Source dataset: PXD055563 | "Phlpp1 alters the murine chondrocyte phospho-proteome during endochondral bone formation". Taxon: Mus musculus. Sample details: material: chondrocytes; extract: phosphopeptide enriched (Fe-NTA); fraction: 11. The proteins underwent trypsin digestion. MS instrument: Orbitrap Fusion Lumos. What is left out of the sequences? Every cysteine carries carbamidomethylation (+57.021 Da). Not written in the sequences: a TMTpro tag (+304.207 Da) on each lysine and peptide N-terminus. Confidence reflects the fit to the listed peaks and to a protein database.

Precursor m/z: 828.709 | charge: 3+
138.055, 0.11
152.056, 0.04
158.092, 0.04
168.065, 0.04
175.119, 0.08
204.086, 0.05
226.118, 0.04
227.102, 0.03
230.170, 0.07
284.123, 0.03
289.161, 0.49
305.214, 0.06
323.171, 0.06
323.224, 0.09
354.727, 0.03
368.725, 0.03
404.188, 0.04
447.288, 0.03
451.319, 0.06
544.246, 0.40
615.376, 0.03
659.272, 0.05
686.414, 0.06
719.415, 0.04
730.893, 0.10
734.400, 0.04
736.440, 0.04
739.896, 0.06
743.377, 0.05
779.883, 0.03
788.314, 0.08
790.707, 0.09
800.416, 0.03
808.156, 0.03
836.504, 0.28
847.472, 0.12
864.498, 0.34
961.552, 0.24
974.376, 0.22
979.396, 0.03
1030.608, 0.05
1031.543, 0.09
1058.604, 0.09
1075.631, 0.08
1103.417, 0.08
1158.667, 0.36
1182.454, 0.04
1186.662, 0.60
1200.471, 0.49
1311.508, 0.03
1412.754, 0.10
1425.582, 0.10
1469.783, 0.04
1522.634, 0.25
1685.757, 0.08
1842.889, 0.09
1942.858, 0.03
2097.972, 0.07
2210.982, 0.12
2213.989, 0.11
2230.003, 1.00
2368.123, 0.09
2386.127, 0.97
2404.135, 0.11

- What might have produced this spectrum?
  RFQQPPQPEGEEDAS(+79.97)DGGR
Reliability: high, 99%

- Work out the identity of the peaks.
  175.119 = y1; 289.161 = y3; 404.188 = y4; 736.440 = b3; 368.725 = b3++; 864.498 = b4; 961.552 = b5; 1058.604 = b6; 1186.662 = b7; 1412.754 = b9; 1469.783 = b10; 1842.889 = b13; 158.092 = y1-NH3; 544.246 = y6-H3PO4; 659.272 = y7-H3PO4; 788.314 = y8-H3PO4; 974.376 = y10-H3PO4; 1103.417 = y11-H3PO4; 1200.471 = y12-H3PO4; 1425.582 = y14-H3PO4; 1522.634 = y15-H3PO4; 719.415 = b3-NH3; 847.472 = b4-NH3; 2097.972 = b16-H3PO4; 836.504 = a4; 1030.608 = a6; 1158.667 = a7; 226.118 = internal QP; 227.102 = internal PE; 284.123 = internal PEG; 323.171 = internal QPP; 305.214 = cleaved tag

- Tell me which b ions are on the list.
  b3, b4, b5, b6, b7, b9, b10 and b13.

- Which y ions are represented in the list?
  y1, y3 and y4.